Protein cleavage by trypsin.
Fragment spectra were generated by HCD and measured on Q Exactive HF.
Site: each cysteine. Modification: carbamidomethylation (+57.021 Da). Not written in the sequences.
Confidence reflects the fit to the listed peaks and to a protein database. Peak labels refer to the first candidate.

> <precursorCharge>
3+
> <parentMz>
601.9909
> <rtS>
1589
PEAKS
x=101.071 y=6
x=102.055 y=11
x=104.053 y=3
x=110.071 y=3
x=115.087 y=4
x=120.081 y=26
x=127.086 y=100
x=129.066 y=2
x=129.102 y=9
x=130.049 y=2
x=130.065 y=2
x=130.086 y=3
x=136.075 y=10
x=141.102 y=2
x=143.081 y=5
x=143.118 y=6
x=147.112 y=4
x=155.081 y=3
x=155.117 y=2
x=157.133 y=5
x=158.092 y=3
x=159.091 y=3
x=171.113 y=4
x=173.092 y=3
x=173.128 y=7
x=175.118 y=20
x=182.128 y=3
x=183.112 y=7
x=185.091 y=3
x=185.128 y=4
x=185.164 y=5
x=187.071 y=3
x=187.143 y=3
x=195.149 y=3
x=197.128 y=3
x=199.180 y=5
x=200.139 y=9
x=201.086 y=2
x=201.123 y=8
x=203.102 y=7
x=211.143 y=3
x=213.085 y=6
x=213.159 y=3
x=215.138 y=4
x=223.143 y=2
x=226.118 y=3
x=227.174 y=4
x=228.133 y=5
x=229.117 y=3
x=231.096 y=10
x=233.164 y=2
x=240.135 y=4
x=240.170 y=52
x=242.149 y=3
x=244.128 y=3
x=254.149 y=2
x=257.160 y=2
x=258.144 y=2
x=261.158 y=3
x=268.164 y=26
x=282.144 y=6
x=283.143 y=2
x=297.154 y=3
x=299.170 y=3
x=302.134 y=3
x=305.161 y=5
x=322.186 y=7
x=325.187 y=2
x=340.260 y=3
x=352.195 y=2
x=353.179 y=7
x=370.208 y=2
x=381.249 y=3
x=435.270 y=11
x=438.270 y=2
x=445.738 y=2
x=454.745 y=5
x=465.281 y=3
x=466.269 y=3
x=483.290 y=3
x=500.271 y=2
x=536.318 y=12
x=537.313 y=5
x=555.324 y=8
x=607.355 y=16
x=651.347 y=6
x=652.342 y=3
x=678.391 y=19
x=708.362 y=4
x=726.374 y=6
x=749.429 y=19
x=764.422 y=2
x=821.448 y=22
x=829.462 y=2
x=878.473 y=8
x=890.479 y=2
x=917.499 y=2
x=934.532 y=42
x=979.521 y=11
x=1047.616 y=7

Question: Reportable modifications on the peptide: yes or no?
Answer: No reportable modification.

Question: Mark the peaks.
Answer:
101.071 a1
102.055 immonium E
120.081 immonium F
158.092 y1-NH3
175.118 y1
200.139 a2
226.118 int. AAT-H2O
228.133 b2
240.135 int. GVT-H2O
242.149 int. VAA
244.128 int. AAT
258.144 int. GVT
282.144 b3-NH3
299.170 b3
302.134 int. TEA
305.161 y2-NH3
322.186 y2
352.195 b4-H2O
353.179 b4-NH3
370.208 b4
435.270 y3
465.281 b5-H2O
466.269 b5-NH3
483.290 b5
536.318 y4
607.355 y5
651.347 b7-H2O
678.391 y6
708.362 b8-H2O
726.374 b8
749.429 y7
878.473 y8
979.521 y9

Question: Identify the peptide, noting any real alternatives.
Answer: QVAALADGVTEAAATLFR
Assignment confidence: 0.99

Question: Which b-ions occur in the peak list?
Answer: b2, b3, b4, b5 and b8.

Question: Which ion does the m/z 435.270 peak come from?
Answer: m/z: 435.270 | Ion: y3 | Description: the last 3 residues (LFR), charge 1+

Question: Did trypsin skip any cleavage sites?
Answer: None present.

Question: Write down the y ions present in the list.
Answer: y1, y2, y3, y4, y5, y6, y7, y8 and y9.